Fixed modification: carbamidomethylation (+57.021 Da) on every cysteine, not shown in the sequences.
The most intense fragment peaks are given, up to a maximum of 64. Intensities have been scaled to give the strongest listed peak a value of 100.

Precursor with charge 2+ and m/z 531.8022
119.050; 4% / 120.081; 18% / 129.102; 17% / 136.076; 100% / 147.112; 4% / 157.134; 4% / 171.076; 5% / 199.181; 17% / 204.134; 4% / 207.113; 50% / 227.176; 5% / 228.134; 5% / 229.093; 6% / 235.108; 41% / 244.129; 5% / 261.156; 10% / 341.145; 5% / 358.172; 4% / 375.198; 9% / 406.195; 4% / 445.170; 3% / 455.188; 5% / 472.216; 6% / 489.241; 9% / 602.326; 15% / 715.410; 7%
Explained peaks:
imm(Y)	136.076
a_2	207.113
b_2	235.108
y_1-18	129.102
int(LI-28)	199.181
y_5	602.326
y_2	261.156
y_3	375.198
y_4	489.241
y_6	715.410
int(NN)	229.093
y_4-17	472.216
int(LN)	228.134
int(LI)	227.176
y_2-17	244.129
y_3-17	358.172
y_1	147.112
Call: YALILNNNK
How sure: very high
Chemical formula: C48H79N13O14
Precursor mass error: +2.7 ppm
Intensity explained: 86%
Bond coverage: 7 of 8
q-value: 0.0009
Source protein: Asporin (Aspn, Q99MQ4)
Residues: 122-130
Termini: one end was not made by the enzyme

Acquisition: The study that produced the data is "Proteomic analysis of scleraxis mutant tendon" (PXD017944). The sample comes from Mus musculus. Conditions of this sample: material: plantaris tendon; genotype: wild type; treatment: mechanical overload; time: 7 days overload; extract: 4 M guanidine-HCl soluble fraction. Protein digestion was performed with trypsin. Measurements were performed with Q Exactive as the instrument.